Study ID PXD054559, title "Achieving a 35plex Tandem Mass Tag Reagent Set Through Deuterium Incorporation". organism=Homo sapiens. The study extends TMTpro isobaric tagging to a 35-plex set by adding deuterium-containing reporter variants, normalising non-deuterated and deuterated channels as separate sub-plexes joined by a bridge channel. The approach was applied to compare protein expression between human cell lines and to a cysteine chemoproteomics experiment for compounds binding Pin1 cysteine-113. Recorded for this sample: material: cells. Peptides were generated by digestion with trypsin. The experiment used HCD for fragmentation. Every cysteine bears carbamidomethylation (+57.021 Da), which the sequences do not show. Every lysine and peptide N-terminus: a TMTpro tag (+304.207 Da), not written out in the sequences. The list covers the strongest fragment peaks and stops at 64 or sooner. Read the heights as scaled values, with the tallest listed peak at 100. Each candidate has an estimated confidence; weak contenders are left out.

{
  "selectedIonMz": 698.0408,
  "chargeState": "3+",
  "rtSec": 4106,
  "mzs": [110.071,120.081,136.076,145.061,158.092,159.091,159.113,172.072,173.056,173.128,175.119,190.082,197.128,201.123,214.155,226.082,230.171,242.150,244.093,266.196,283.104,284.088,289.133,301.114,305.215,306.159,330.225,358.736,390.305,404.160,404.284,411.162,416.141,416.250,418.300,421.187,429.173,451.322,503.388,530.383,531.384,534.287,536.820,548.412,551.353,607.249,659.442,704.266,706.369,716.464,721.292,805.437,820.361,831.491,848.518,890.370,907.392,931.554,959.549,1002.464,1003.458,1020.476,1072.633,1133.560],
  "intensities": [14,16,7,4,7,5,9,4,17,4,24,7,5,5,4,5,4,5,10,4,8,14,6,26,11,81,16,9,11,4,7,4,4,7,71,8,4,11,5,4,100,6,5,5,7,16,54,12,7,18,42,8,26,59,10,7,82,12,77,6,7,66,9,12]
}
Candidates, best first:
#1 LIQGDQILSVNGEDMR (0.99)
PTMs: only the fixed ones
Monoisotopic mass: 2091.0955 Da
Error: +2.4 ppm
Cleavages seen: 14 of 15
Precursor neutral mass: 2091.101 Da
Order not shown by the fragments: G12-E13
Fragment assignments: int. GD-28 = 145.061; y1-17 = 158.092; int. NG = 172.072; int. GD = 173.056; int. LS-28 = 173.128; y1 = 175.119; int. LS = 201.123; int. IQ-28 = 214.155; int. IQ = 242.150; int. DQ = 244.093; y2-17 = 289.133; int. QGD = 301.114; cleaved tag = 305.215; y2 = 306.159; a1 = 390.305; y3-17 = 404.160; int. NGED = 416.141; b1 = 418.300; y3 = 421.187; int. QGDQ = 429.173; a2 = 503.388; b2 = 531.384; y5 = 607.249; b3 = 659.442; y6-17 = 704.266; b4 = 716.464; y6 = 721.292; y7 = 820.361; b5 = 831.491; y8-17 = 890.370; y8 = 907.392; a6 = 931.554; b6 = 959.549; y9-18 = 1002.464; y9-17 = 1003.458; y9 = 1020.476; b7 = 1072.633; y10 = 1133.560